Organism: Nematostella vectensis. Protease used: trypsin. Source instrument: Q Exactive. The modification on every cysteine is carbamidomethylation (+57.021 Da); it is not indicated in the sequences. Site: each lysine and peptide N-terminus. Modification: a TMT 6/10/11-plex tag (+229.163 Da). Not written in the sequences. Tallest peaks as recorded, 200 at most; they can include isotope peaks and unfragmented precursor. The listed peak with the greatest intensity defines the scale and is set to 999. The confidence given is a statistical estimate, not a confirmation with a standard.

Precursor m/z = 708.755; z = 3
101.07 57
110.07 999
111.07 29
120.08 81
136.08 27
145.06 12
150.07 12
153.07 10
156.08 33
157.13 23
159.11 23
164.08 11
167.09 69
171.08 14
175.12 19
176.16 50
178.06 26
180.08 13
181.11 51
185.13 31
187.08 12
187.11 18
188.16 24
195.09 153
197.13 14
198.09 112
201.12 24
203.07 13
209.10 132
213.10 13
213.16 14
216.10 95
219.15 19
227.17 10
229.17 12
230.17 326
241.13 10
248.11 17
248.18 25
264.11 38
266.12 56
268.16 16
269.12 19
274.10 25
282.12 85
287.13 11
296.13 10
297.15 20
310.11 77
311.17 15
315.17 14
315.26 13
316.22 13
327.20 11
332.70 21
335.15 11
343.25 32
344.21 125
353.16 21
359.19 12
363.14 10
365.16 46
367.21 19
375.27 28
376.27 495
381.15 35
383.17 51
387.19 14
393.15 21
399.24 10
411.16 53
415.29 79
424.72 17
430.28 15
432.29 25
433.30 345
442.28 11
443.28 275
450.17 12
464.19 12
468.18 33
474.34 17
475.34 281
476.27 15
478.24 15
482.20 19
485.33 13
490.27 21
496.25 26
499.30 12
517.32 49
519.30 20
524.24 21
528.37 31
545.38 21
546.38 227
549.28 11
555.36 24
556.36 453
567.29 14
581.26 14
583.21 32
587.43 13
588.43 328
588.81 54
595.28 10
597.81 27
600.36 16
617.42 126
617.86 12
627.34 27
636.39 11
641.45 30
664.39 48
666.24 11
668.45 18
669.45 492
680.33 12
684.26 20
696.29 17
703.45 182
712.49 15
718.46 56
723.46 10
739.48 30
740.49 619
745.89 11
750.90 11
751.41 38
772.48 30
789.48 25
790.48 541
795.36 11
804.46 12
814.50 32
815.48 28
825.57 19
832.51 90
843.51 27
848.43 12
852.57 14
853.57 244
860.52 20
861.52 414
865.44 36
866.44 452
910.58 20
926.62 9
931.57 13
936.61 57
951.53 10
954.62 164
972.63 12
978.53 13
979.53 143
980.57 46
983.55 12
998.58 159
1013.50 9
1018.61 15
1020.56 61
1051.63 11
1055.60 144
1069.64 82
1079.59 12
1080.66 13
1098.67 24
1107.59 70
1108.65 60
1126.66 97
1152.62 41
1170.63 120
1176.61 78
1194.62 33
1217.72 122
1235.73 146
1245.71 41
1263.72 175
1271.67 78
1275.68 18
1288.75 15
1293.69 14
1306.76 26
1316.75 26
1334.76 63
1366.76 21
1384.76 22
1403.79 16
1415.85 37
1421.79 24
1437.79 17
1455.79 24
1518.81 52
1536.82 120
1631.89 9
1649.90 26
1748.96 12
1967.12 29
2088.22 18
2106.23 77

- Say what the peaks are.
  376.27 y1
475.34 y2
588.43 y3
703.45 y4
790.48 y5
861.52 y6
998.58 y7
1055.60 y8
1170.63 y9
1271.67 y10
1384.76 y11
1455.79 y12
344.21 b1
443.28 b2
556.36 b3
669.45 b4
740.49 b5
853.57 b6
954.62 b7
1069.64 b8
1126.66 b9
1263.72 b10
1334.76 b11
1421.79 b12
1536.82 b13
1649.90 b14
1748.96 b15
772.48 y5-H2O
843.51 y6-H2O
980.57 y7-H2O
519.30 y8-H2O 2+
1152.62 y9-H2O
627.34 y10-H2O 2+
1366.76 y11-H2O
1437.79 y12-H2O
723.46 b5-NH3
936.61 b7-H2O
1051.63 b8-H2O
1108.65 b9-H2O
1245.71 b10-H2O
1316.75 b11-H2O
1403.79 b12-H2O
1518.81 b13-H2O
1631.89 b14-H2O
316.22 a1
415.29 a2
528.37 a3
641.45 a4
712.49 a5
825.57 a6
926.62 a7
1098.67 a9
1235.73 a10
1306.76 a11
157.13 internal IA-CO
167.09 internal GH-CO
181.11 internal HA-CO
185.13 internal IA
195.09 internal GH
203.07 internal SD
209.10 internal HA
213.16 internal VL
227.17 internal LI
266.12 internal GHA
274.10 internal TDG
296.13 internal HAS
310.11 internal DGH
353.16 internal GHAS
381.15 internal DGHA
387.19 internal LTDG
411.16 internal TDGH
110.07 immonium H
230.17 whole tag
111.07 immonium H iso1

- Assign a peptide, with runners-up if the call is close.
  NVLIALTDGHASDLVK [secure, 99%]

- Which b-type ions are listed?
  b1, b2, b3, b4, b5, b6, b7, b8, b9, b10, b11, b12, b13, b14 and b15.